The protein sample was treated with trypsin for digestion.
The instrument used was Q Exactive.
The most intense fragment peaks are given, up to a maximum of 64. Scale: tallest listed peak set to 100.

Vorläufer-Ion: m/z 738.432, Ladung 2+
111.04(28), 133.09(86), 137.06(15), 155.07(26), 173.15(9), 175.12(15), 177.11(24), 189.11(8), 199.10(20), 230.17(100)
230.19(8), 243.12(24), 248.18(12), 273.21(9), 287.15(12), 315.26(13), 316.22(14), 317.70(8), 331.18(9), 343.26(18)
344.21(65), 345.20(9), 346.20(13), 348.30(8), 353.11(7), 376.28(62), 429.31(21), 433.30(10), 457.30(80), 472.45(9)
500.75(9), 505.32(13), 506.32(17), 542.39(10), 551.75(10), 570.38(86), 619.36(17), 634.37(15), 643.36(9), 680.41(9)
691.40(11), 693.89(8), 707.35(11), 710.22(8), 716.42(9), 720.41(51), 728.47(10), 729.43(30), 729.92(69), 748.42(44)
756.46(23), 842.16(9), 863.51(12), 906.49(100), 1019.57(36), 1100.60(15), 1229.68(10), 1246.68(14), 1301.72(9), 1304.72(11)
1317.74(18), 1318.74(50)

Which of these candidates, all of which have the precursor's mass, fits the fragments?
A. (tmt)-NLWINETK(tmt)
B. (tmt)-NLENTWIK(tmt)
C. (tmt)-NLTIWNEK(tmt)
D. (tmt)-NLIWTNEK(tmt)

Option D: (tmt)-NLIWTNEK(tmt). Tally of matched b and y ions: 8 for A, 5 for B, 7 for C and 11 for D.

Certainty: confident, 99%
Marked peaks:
mz,ion
906.49,y5
230.17,whole tag
570.38,b3
457.30,b2
729.92,p-NH3^2+
344.21,b1
376.28,y1
720.41,y4
1019.57,y6
729.43,p-H2O^2+
756.46,b4
429.31,a2
619.36,y3
1100.60,b7
316.22,a1
505.32,y2
542.39,a3
728.47,a4